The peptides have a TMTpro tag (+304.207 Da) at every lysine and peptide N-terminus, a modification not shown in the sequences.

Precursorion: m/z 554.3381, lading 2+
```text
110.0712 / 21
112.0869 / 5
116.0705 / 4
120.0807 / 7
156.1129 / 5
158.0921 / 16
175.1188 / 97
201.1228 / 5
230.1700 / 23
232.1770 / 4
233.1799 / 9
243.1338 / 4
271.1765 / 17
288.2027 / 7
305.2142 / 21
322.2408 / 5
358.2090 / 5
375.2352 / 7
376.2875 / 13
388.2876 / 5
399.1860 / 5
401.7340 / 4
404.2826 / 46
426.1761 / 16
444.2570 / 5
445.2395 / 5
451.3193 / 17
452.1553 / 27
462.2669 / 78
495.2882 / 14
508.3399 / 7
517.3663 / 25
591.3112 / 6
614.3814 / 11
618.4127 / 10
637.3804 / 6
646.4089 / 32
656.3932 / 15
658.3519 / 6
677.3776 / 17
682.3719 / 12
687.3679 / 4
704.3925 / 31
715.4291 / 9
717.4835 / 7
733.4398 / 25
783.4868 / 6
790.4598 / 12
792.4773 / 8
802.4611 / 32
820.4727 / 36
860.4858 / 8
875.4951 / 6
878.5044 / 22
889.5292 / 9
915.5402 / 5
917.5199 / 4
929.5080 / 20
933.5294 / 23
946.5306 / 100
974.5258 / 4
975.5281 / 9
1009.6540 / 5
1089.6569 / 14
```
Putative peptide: VLESSIR
P(correct): 99%
Calculated mass: 1106.6620 Da | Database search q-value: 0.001 | Organism: Mus musculus | Neutral mass: 1106.662 Da | Residues whose order the peaks leave open: none
Peak labels:
  112.0869 imm R-NH3
  158.0921 y1-NH3
  175.1188 y1
  201.1228 internal SI
  243.1338 internal LE
  271.1765 y2-NH3
  288.2027 y2
  305.2142 cleaved tag
  358.2090 y3-NH3
  375.2352 y3
  376.2875 a1
  404.2826 b1
  444.2570 y4-H2O
  445.2395 y4-NH3
  462.2669 y4
  517.3663 b2
  591.3112 y5
  618.4127 a3
  646.4089 b3
  687.3679 y6-NH3
  704.3925 y6
  715.4291 b4-H2O
  733.4398 b4
  792.4773 a5
  802.4611 b5-H2O
  820.4727 b5
  915.5402 b6-H2O

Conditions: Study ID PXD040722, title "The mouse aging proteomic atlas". The material is from Mus musculus. The sample: strain: C57BL/6J; genotype: wild type; mixed in run: ages 6, 15, 24 and 30 months. Digestion protease: trypsin. Acquired on Orbitrap Fusion Lumos.